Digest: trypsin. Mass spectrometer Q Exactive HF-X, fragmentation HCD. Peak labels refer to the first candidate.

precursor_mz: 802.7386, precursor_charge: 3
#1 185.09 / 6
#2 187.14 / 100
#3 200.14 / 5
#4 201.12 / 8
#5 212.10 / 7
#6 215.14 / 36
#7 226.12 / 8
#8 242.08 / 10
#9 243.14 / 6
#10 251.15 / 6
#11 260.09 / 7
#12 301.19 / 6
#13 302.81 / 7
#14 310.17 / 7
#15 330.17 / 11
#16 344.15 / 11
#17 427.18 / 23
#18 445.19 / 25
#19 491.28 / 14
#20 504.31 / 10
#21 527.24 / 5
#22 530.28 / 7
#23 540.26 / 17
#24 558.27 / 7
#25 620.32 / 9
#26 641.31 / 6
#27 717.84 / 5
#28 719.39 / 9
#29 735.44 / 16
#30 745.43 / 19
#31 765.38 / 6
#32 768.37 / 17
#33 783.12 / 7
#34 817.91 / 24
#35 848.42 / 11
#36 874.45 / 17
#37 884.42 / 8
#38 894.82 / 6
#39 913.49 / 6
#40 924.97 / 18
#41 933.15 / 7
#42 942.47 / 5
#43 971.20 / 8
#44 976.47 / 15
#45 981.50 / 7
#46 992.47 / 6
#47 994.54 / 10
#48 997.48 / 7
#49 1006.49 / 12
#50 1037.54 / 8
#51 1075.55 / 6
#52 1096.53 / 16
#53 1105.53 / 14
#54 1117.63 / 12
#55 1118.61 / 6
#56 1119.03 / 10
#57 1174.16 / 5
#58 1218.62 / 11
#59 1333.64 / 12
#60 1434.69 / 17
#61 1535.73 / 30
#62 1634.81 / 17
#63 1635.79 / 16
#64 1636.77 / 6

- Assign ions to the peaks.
  491.28 (y4), 620.32 (y5 +E), 719.39 (y6 +V), 848.42 (y7 +E), 1105.53 (y9 +EQ), 1218.62 (y10 +L), 1333.64 (y11 +D), 1434.69 (y12 +T), 717.84 (y12++), 1535.73 (y13 +T), 768.37 (y13++), 1634.81 (y14 +V), 817.91 (y14++), 874.45 (y15++ +I), 924.97 (y16++ +T), 1096.53 (y19++ +DDL), 215.14 (b2 +TL), 330.17 (b3 +D), 445.19 (b4 +D), 558.27 (b5 +L), 427.18 (b4-H2O), 540.26 (b5-H2O), 641.31 (b6-H2O), 187.14 (a2), 530.28 (a5), 201.12 (internal VT), 344.15 (internal LDD)

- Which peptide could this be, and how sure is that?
  TLDDLTIVTTDLEQEVEGMRK 99%

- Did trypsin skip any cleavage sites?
  Count: 1. Location: after R20.